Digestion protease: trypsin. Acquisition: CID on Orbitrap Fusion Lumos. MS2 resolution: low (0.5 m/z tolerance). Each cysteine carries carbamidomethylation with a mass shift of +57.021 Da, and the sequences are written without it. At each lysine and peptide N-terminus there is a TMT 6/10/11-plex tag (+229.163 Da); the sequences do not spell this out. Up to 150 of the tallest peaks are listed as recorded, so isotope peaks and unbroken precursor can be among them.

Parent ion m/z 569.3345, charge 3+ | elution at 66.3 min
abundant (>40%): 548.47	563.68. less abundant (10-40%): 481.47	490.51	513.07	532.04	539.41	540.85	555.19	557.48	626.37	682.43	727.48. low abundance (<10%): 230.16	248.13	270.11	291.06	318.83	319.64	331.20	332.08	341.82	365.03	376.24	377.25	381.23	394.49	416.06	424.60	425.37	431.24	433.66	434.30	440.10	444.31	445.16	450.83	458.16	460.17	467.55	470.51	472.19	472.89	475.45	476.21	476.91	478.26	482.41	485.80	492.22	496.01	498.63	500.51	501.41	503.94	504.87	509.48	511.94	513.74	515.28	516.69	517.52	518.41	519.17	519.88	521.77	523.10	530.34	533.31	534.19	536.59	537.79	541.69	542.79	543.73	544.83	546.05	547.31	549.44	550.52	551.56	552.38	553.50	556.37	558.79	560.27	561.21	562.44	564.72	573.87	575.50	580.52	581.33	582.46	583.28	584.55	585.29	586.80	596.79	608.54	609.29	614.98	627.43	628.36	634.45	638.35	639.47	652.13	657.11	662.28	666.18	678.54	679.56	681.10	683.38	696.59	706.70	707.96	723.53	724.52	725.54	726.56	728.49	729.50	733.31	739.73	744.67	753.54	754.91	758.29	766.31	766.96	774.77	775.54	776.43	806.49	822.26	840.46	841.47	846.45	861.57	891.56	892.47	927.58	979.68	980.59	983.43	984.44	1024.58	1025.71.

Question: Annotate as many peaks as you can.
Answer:
  376.24 y1
  539.41 y2
  626.37 y3
  727.48 y4
  840.46 y5
  1024.58 y7
  513.07 y7++
  581.33 b3
  682.43 b4
  490.51 b7++
  540.85 b8++
  584.55 b9++
  481.47 b7-H2O++
  532.04 b8-H2O++
  657.11 b10-H2O++
  377.25 y1 M+1
  582.46 b3 M+1
  627.43 y3 M+1
  683.38 b4 M+1
  728.49 y4 M+1
  841.47 y5 M+1
  1025.71 y7 M+1

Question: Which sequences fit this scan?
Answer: TIHTPSLTSYK, almost certain

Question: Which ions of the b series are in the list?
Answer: b3, b4, b7, b8 and b9.